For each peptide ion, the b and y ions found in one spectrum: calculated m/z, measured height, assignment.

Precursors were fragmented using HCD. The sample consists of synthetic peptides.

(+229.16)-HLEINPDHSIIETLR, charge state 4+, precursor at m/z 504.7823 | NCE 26
175.119 | 80 = y1
184.118 | 54 = b1++
240.660 | 107 = b2++
288.203 | 27 = y2
305.182 | 892 = b3++
316.192 | 54 = y5++
361.724 | 294 = b4++
367.229 | 678 = b1
372.734 | 9 = y6++
389.251 | 178 = y3
394.216 | 27 = y10+++
395.879 | 330 = b8+++
418.745 | 482 = b5++
424.889 | 508 = b9+++
432.230 | 9 = y11+++
462.584 | 116 = b10+++
467.271 | 18 = b6++
469.925 | 18 = y12+++
480.313 | 205 = b2
484.780 | 232 = y8++
500.279 | 999 = b11+++
518.293 | 410 = y4
524.785 | 205 = b7++
542.293 | 36 = y9++
543.293 | 27 = b12+++
550.633 | 18 = y14+++
590.820 | 633 = y10++
593.314 | 80 = b8++
609.356 | 589 = b3
631.377 | 580 = y5
636.830 | 116 = b9++
647.841 | 446 = y11++
693.372 | 62 = b10++
704.383 | 259 = y12++
722.440 | 98 = b4
744.461 | 214 = y6
749.914 | 18 = b11++
768.904 | 71 = y13++
814.436 | 9 = b12++
831.493 | 214 = y7
836.483 | 54 = b5
968.552 | 45 = y8
1048.562 | 27 = b7
1180.632 | 18 = y10

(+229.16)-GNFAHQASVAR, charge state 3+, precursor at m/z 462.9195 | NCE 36
175.119 | 230 = y1
246.156 | 60 = y2
287.192 | 20 = b1
345.224 | 40 = y3
378.703 | 170 = b5++
384.709 | 160 = y7++
401.235 | 330 = b2
420.228 | 10 = y8++
432.257 | 240 = y4
442.732 | 180 = b6++
478.251 | 60 = b7++
503.294 | 669 = y5
521.767 | 30 = b8++
548.303 | 679 = b3
619.340 | 999 = b4
631.352 | 639 = y6
756.399 | 100 = b5
768.411 | 160 = y7
839.448 | 20 = y8

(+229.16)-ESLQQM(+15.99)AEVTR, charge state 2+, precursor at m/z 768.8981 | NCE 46
175.119 | 999 = y1
276.167 | 180 = y2
359.213 | 739 = b1
375.235 | 380 = y3
446.245 | 929 = b2
504.278 | 120 = y4
559.329 | 919 = b3
575.315 | 290 = y5
687.387 | 889 = b4
722.350 | 10 = y6
815.446 | 340 = b5

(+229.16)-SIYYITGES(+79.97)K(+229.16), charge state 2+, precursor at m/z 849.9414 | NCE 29
317.202 | 559 = b1
376.276 | 659 = y1
430.286 | 729 = b2
543.274 | 100 = y2
593.350 | 719 = b3
729.338 | 70 = y4
756.413 | 999 = b4
830.386 | 150 = y5
869.497 | 629 = b5
943.470 | 70 = y6
970.545 | 250 = b6
1027.566 | 70 = b7
1106.533 | 50 = y7
1156.609 | 170 = b8
1269.597 | 90 = y8

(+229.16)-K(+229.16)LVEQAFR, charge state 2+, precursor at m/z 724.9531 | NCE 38
175.119 | 999 = y1
322.187 | 90 = y2
393.224 | 140 = y3
464.815 | 420 = b4++
521.283 | 659 = y4
528.845 | 869 = b5++
564.363 | 619 = b6++
587.428 | 460 = b1
637.897 | 250 = b7++
650.326 | 110 = y5
700.512 | 240 = b2
749.394 | 130 = y6
799.581 | 190 = b3
862.478 | 230 = y7
928.623 | 290 = b4
1056.682 | 220 = b5
1127.719 | 160 = b6
1274.787 | 350 = b7

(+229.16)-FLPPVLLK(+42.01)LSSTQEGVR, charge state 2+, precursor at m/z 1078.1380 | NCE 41
175.119 | 110 = y1
331.209 | 120 = y3
377.239 | 999 = b1
460.251 | 30 = y4
490.323 | 300 = b2
587.375 | 20 = b3
588.310 | 30 = y5
689.358 | 20 = y6
776.390 | 30 = y7
783.497 | 40 = b5
863.422 | 70 = y8
896.581 | 20 = b6
976.506 | 60 = y9
1009.665 | 20 = b7
1146.611 | 50 = y10
1259.695 | 60 = y11
1372.779 | 50 = y12
1568.901 | 20 = y14
1665.953 | 50 = y15